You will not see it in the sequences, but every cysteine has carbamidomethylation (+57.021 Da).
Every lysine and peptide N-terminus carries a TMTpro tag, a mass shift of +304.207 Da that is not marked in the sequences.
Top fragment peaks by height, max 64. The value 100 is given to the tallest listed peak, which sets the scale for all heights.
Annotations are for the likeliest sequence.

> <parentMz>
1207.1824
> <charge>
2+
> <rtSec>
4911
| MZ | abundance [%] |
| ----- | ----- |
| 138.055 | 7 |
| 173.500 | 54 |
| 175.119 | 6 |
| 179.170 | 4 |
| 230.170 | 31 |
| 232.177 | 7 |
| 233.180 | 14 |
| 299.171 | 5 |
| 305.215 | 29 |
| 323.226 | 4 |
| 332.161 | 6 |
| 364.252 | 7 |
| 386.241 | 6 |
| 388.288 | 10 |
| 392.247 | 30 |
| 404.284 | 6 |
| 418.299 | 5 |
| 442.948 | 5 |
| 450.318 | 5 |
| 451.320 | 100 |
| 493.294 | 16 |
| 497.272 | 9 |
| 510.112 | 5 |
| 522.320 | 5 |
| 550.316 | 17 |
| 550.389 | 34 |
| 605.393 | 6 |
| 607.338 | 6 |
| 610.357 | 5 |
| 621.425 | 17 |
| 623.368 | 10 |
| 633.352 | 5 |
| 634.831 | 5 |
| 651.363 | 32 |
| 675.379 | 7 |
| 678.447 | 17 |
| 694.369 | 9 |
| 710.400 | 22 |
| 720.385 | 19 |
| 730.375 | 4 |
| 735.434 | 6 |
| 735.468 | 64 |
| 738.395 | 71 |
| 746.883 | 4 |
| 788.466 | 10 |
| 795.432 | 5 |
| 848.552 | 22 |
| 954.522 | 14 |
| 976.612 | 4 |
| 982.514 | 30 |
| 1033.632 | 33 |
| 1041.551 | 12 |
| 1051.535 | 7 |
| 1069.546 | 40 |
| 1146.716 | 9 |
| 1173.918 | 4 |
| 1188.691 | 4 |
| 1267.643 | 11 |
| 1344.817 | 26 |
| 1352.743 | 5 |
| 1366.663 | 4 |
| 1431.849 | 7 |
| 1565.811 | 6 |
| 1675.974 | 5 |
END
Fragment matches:
  451.320 y1 +K
  550.389 y2 +V
  621.425 y3 +A
  678.447 y4 +G
  735.468 y5 +G
  848.552 y6 +I
  976.612 y7 +Q
  1033.632 y8 +G
  1146.716 y9 +L
  1344.817 y11 +PT
  1431.849 y12 +S
  1675.974 y14 +PF
  392.247 b1 +S
  493.294 b2 +T
  550.316 b3 +G
  651.363 b4 +T
  738.395 b5 +S
  982.514 b7 +PF
  1069.546 b8 +S
  1267.643 b10 +PT
  1565.811 b13 +LGQ
  633.352 b4-H2O
  720.385 b5-H2O
  1051.535 b8-H2O
  364.252 a1
  522.320 a3
  623.368 a4
  710.400 a5
  954.522 a7
  1041.551 a8
  299.171 int. LGQ
  332.161 int. SPF
  497.272 int. PTLGQ
  610.357 int. PTLGQI
  305.215 cleaved tag
Call: STGTSPFSPTLGQIGGAVK - 99%
Modifications: only the fixed ones
Elemental formula: C95[13C]14H179N23[15N]4O33
Theoretical neutral mass: 2412.3510 Da
Bonds covered: 16 of 18
Observed mass: 2412.350 Da

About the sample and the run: The specimen is from Rattus norvegicus. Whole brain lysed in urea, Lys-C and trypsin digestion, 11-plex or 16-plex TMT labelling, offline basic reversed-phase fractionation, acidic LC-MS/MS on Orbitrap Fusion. Sample conditions: material: whole brain. Digest: trypsin. MS/MS on Orbitrap Fusion, fragmentation by HCD.